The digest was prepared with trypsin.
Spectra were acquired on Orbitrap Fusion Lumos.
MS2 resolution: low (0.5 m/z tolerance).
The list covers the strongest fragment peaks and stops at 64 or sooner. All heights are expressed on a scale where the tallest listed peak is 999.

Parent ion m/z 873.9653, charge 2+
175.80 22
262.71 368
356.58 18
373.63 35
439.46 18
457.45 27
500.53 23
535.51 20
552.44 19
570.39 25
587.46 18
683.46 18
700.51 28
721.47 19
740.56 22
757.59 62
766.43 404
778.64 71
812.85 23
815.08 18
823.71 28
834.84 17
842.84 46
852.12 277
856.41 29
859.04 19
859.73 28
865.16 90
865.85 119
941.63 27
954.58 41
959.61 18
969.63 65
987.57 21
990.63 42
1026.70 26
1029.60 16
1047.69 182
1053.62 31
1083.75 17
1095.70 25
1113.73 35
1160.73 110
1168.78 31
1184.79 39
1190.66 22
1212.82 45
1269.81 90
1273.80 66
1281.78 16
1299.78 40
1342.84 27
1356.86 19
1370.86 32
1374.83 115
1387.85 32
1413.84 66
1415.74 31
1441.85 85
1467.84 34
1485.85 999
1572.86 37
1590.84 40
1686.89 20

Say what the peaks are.
y7 at 721.47; y10 +IVG at 990.63; y11 +G at 1047.69; y12 +L at 1160.73; y13 +L at 1273.80; y14 +T at 1374.83; y15^2+ +R at 766.43; y16^2+ +D at 823.71; b5 at 587.46; b6 +L at 700.51; b7 +G at 757.59; b9 +IV at 969.63; b10 +G at 1026.70; b11 +S at 1113.73; b12 +V at 1212.82; b13 +S at 1299.78; b14 +A at 1370.86; b15 +D at 1485.85; b16 +S at 1572.86; y11-H2O at 1029.60; y14-H2O at 1356.86; b4-NH3 at 457.45; b5-NH3 at 570.39; b6-NH3 at 683.46; b7-NH3 at 740.56; b11-H2O at 1095.70; b13-H2O at 1281.78; b15-H2O at 1467.84; a9 at 941.63; a12 at 1184.79; a14 at 1342.84; parent-H2O^2+ at 865.16; parent-NH3^2+ at 865.85

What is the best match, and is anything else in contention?
TDRTLLGIVGSVSADSR, probability 90%

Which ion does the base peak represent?
The peak at m/z 1485.85 is b15: the first 15 residues (TDRTLLGIVGSVSAD), charge 1+.